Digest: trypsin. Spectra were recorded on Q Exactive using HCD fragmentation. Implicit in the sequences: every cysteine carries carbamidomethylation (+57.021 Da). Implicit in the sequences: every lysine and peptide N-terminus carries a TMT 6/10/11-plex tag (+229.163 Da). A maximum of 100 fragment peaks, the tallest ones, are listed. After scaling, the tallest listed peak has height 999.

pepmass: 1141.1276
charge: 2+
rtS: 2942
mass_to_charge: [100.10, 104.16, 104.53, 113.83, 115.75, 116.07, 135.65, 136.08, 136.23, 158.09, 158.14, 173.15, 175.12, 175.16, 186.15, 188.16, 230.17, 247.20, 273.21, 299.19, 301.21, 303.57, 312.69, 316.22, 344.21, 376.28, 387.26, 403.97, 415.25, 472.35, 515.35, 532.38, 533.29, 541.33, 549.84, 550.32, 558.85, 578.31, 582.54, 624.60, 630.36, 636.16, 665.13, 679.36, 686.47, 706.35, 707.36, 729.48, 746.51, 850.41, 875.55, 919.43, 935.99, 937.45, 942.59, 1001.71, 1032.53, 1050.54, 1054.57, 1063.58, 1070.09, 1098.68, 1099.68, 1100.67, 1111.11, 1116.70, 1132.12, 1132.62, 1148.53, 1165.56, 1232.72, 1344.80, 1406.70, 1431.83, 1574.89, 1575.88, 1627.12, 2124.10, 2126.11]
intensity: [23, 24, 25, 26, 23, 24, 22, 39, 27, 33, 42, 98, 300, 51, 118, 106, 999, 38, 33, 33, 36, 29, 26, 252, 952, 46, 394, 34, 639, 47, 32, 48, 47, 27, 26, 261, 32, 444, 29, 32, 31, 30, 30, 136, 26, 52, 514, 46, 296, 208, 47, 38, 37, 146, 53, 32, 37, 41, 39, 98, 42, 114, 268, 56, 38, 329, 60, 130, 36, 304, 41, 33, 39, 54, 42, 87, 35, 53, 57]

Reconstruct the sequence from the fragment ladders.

From precursor m/z 1141.1276 and charge 2+, the neutral mass comes to 2280.241 Da.

y series, C-terminal end first, starting from the mass of water plus a proton (19.018):
y1 175.12: +156.10 = R
y2 532.38: +357.26 = K(+229.16)
y4 746.51: +214.13 = possibly L/I + T (order not shown)
y5 875.55: +129.04 = E
y7 1116.70: +241.15 = possibly L/I + Q (order not shown)
y9 1344.80: +228.10 = possibly D + L/I, or E + V, or M + P, or N + N (order not shown)
y10 1431.83: +87.03 = S
y11 1574.89: +143.06 = E(+14.02)
Interval from the last y ion to the full peptide (MH+): 706.36 = a gap, left open

b ladder, read from the N-terminal end, beginning with a proton (1.007):
b1 344.21: +343.20 = N with the terminal +229.16
b2 415.25: +71.04 = A
b3 578.31: +163.06 = Y
b4 707.36: +129.05 = E
b5 850.41: +143.05 = E(+14.02)
b6 937.45: +87.04 = S
b7 1050.54: +113.09 = L/I
b8 1165.56: +115.02 = D
b10 1406.70: +241.14 = possibly L/I + Q (order not shown)

Sequence with mass gaps: NAYEE(me)SLD{241.14}E{214.13}KR. Each L may be isoleucine.

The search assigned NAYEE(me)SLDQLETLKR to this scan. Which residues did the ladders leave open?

QL weighs 241.143, for the gap of 241.14.
TL weighs 214.132, for the gap of 214.13.
The whole peptide comes to 2280.237 Da, against 2280.241 measured.

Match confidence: good
Peaks accounted for:
imm Y 136.08
y1-NH3 158.09
y1 175.12
tag ion 230.17
a1 316.22
b1 344.21
a2 387.26
b2 415.25
y2-NH3 515.35
y2 532.38
y7-H2O 2+ 549.84
a3 550.32
y7 2+ 558.85
b3 578.31
a4 679.36
b4 707.36
y4-NH3 729.48
y4 746.51
b5 850.41
y5 875.55
b6-H2O 919.43
b6 937.45
b7-H2O 1032.53
b7 1050.54
y7-H2O 1098.68
y7-NH3 1099.68
y7 1116.70
precursor-H2O 2+ 1132.12
precursor-NH3 2+ 1132.62
b8-NH3 1148.53
b8 1165.56
y9 1344.80
b10 1406.70
y10 1431.83
y11 1574.89